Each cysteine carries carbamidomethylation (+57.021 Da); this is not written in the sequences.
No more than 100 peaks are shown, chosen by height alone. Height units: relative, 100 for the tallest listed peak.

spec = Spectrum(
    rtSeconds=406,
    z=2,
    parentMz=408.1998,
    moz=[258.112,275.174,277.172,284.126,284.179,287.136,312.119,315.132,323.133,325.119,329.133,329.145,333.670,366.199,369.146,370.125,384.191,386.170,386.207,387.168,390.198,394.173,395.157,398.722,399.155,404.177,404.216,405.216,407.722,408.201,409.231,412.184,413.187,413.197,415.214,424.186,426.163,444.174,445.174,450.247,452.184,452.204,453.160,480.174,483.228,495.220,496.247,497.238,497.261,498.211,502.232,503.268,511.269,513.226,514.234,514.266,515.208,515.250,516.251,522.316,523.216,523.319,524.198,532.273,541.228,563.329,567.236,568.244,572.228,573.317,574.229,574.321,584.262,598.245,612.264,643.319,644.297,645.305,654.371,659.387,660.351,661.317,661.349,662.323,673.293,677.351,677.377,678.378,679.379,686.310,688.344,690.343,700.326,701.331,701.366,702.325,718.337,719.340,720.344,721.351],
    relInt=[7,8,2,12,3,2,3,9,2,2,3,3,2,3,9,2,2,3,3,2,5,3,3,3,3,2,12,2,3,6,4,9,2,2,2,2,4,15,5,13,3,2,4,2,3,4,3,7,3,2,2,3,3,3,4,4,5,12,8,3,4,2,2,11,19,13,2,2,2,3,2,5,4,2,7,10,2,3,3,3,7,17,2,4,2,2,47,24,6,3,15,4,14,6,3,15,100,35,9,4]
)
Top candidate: PGEQEAGK
Conf.: very high, 99%
PTMs: none
Theoretical neutral mass: 814.3821 Da
Matched intensity: 53%
Matched peaks: 275.174 is y3; 404.216 is y4; 532.273 is y5; 661.317 is y6; 718.337 is y7; 284.126 is b3; 412.184 is b4; 541.228 is b5; 612.264 is b6; 386.207 is y4-18; 514.266 is y5-18; 515.250 is y5-17; 644.297 is y6-17; 700.326 is y7-18; 394.173 is b4-18; 395.157 is b4-17; 523.216 is b5-18; 524.198 is b5-17; 384.191 is a4; 408.201 is prec(2+); 258.112 is EQ internal; 315.132 is GEQ internal; 329.145 is QEA internal; 386.170 is QEAG internal; 444.174 is GEQE internal; 405.216 is y4 M+1; 413.187 is b4 M+1; 445.174 is GEQE internal M+1; 516.251 is y5-17 M+1; 662.323 is y6 M+1; 701.331 is y7-18 M+1; 719.340 is y7 M+1; 720.344 is y7 M+2; 721.351 is y7 M+3

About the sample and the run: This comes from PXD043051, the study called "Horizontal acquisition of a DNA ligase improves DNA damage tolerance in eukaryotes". The sample under study is from Adineta vaga. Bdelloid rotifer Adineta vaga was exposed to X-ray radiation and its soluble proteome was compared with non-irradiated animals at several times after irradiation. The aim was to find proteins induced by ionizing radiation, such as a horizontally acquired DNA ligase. Conditions of this sample: material: whole animal soluble protein extract. Protease used: trypsin. MS instrument: timsTOF Pro.